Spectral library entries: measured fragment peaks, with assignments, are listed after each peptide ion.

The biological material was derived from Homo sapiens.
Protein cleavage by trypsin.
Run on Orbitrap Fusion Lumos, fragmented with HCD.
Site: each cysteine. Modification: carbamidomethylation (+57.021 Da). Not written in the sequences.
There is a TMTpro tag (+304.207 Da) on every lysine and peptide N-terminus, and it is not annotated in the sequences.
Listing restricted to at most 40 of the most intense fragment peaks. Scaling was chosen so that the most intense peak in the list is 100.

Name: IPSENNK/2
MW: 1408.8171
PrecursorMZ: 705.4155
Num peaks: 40
110.280 2
178.242 2
230.170 8
232.176 2
304.230 3
305.214 21 whole tag
388.287 3
390.303 34 a1
417.295 2
418.298 75 b1
451.319 9 y1
496.770 4 y6^2+
565.362 5 y2
679.405 9 y3
688.324 3
696.409 2 prec-H2O^2+
696.903 5 prec-NH3^2+
731.424 4 b4
763.368 3
808.446 4 y4
831.394 2
832.396 3
834.407 2
835.404 3
836.408 3
837.414 5
845.466 2 b5
895.477 6 y5
959.510 2 b6
974.519 4 y6-H2O
975.505 9 y6-NH3
992.530 100 y6
1105.616 3
1180.659 4
1237.682 3
1248.686 10
1249.687 14
1251.696 9
1252.698 15
1254.706 22
Match probability: 0.99